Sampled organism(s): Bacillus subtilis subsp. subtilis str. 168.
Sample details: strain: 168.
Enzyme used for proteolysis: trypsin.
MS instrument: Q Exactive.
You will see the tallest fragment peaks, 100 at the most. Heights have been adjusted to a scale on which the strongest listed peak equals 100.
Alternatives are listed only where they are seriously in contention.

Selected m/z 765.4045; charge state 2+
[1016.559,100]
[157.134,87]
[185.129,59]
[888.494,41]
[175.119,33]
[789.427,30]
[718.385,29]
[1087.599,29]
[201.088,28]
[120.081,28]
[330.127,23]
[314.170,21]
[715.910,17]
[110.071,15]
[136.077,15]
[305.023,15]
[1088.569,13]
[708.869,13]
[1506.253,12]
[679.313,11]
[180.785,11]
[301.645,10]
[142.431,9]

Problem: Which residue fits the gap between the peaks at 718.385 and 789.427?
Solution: They sit 71.042 apart, and that matches alanine (A) (residue mass 71.037).

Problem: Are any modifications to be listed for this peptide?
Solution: No, none to report.

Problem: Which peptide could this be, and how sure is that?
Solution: {"IAEEAGAVAVMALER": 0.99}

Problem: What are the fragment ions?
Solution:
a2 157.134
y1 175.119
b2 185.129
AE internal 201.088
b3 314.170
AEE internal 330.127
y14++ 708.869
y6 718.385
y7 789.427
y8 888.494
y10 1016.559
y11 1087.599

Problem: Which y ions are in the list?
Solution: y1, y6, y7, y8, y10, y11 and y14.